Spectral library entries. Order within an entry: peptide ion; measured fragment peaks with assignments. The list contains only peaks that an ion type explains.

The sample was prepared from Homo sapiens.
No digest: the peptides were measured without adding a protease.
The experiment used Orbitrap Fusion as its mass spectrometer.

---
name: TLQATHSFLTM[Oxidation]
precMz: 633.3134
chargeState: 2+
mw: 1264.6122
moz: [101.071, 110.071, 120.080, 166.053, 187.144, 203.102, 215.138, 249.090, 267.100, 343.198, 380.184, 517.240, 526.244, 652.344, 739.372, 852.394, 868.428, 886.440, 923.430, 999.523, 1033.476, 1034.456, 1051.486, 1082.563, 1100.569, 1265.618]
int: [29, 25, 15, 100, 151, 11, 31, 16, 142, 25, 18, 20, 41, 19, 19, 15, 37, 79, 28, 200, 16, 22, 60, 61, 108, 1000]
assignment: ["imm Q", "imm H", "imm F", "y1", "a2", "y2-CH4SO", "b2", "y2-H2O", "y2", "b3", "y3", "y9-H2O++", "y9++", "b6", "b7", "y7", "b8-H2O", "b8", "y8", "b9", "y9-H2O", "y9-NH3", "y9", "b10-H2O", "b10", "precursor"]
Estimated probability: 0.99

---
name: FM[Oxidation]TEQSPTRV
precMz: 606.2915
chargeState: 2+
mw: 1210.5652
moz: [120.080, 295.111, 455.260, 472.287, 559.319, 670.349, 687.376, 816.420, 899.455, 917.467, 1211.573]
int: [51, 28, 11, 31, 51, 12, 52, 50, 12, 188, 1000]
assignment: ["imm F", "b2", "y4-NH3", "y4", "y5", "y6-NH3", "y6", "y7", "y8-H2O", "y8", "precursor"]
Estimated probability: 0.99

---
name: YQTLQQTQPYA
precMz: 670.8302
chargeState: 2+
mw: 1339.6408
moz: [136.075, 212.103, 230.114, 233.129, 253.118, 261.124, 275.103, 292.130, 340.163, 350.172, 358.173, 375.166, 393.178, 460.219, 471.258, 478.231, 488.250, 506.262, 579.279, 616.311, 634.321, 707.338, 762.380, 835.400, 845.419, 863.429, 973.481, 974.468, 991.488, 1251.605]
int: [204, 52, 54, 308, 117, 164, 31, 112, 41, 894, 31, 61, 65, 34, 27, 53, 61, 44, 40, 37, 165, 124, 140, 82, 92, 146, 173, 143, 1000, 129]
assignment: ["imm Y", "QT-H2O internal", "QT internal", "PY-CO internal", "y2", "PY internal", "b2-NH3", "b2", "QQT-H2O internal", "y3", "QQT internal", "b3-H2O", "b3", "y4-H2O", "QTLQ internal", "y4", "b4-H2O", "b4", "y5", "b5-H2O", "b5", "y6", "b6", "y7", "b7-H2O", "b7", "b8-H2O", "b8-NH3", "b8", "b10"]
Estimated probability: 0.99

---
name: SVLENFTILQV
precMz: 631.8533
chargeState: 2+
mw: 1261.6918
moz: [101.071, 118.086, 120.080, 159.112, 187.107, 228.134, 229.118, 246.145, 300.192, 342.203, 359.228, 429.234, 472.316, 573.361, 690.347, 773.388, 886.469, 904.477, 1017.557]
int: [216, 254, 311, 662, 449, 1000, 803, 620, 324, 330, 445, 234, 222, 396, 311, 503, 882, 865, 434]
assignment: ["imm Q", "y1", "imm F", "a2", "b2", "y2-H2O", "y2-NH3", "y2", "b3", "y3-NH3", "y3", "b4", "y4", "y5", "b6", "b7-H2O", "b8-H2O", "b8", "b9"]
Estimated probability: 0.99

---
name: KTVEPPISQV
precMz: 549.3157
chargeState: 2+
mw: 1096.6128
moz: [84.044, 84.081, 86.097, 101.071, 118.086, 173.129, 183.113, 195.113, 201.123, 213.123, 216.098, 228.135, 229.119, 246.145, 298.177, 308.198, 316.151, 333.178, 383.229, 395.230, 440.251, 458.262, 523.288, 540.806, 543.318, 555.315, 622.354, 623.342, 640.368, 652.370, 737.459, 765.451, 834.473, 852.483, 962.526, 980.542, 1097.623]
int: [60, 122, 121, 38, 67, 48, 28, 30, 27, 20, 147, 64, 70, 56, 18, 35, 93, 120, 24, 45, 38, 391, 28, 32, 26, 245, 16, 36, 439, 91, 30, 522, 73, 181, 225, 292, 1000]
assignment: ["imm E-H2O", "imm K-NH3", "imm L/I", "imm Q", "y1", "TV-CO internal", "TV-H2O internal", "PP internal", "TV internal", "b2-NH3", "SQ internal", "y2-H2O", "y2-NH3", "y2", "PIS internal", "PPI internal", "y3-NH3", "y3", "b7++", "PPIS internal", "b4-H2O", "b4", "PPISQ internal", "precursor-NH3++", "y5", "b5", "y6-H2O", "y6-NH3", "y6", "b6", "a7", "b7", "b8-H2O", "b8", "b9-H2O", "b9", "precursor"]
Estimated probability: 0.99